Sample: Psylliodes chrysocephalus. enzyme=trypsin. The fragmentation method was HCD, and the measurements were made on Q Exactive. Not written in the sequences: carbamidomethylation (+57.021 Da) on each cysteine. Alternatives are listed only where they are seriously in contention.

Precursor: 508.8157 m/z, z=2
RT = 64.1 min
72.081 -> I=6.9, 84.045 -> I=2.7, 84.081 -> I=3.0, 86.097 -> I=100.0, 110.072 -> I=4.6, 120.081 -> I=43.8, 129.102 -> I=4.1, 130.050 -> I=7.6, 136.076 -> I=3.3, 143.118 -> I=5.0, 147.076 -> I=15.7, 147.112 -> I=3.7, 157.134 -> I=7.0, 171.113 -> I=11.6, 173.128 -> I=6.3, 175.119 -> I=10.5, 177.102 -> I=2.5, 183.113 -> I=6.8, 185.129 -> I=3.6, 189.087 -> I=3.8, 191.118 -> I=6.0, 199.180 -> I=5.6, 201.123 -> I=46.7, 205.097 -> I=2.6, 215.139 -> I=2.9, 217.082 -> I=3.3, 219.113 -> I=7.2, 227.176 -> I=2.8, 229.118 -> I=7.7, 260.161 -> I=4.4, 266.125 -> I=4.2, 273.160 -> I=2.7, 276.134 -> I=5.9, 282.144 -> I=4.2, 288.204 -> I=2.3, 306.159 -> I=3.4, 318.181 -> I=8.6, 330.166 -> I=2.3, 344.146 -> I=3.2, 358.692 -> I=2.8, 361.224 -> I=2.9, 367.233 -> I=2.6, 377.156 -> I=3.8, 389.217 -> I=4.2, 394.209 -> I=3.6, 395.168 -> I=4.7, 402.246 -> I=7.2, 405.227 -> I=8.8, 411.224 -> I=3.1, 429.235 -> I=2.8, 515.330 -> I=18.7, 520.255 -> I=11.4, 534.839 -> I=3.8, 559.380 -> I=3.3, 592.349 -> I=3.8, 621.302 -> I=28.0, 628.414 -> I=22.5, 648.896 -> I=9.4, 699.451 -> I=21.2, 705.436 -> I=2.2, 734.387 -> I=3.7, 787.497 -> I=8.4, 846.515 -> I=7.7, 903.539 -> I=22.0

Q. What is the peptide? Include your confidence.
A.
1. IGFALLNLR (99%)

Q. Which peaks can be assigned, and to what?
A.
* 86.10 = imm L/I
* 120.08 = imm F
* 628.41 = y5
* 903.54 = y8
* 699.45 = y6
* 515.33 = y4
* 171.11 = b2
* 175.12 = y1
* 318.18 = b3
* 846.52 = y7
* 402.25 = y3
* 219.11 = internal FA
* 157.13 = internal AL-CO
* 191.12 = internal FA-CO
* 276.13 = internal GFA
* 199.18 = internal LL-CO
* 143.12 = a2
* 389.22 = b4
* 185.13 = internal AL
* 361.22 = a4
* 227.18 = internal LL
* 205.10 = internal GF
* 177.10 = internal GF-CO
* 288.20 = y2

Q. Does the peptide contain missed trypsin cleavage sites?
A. No, none.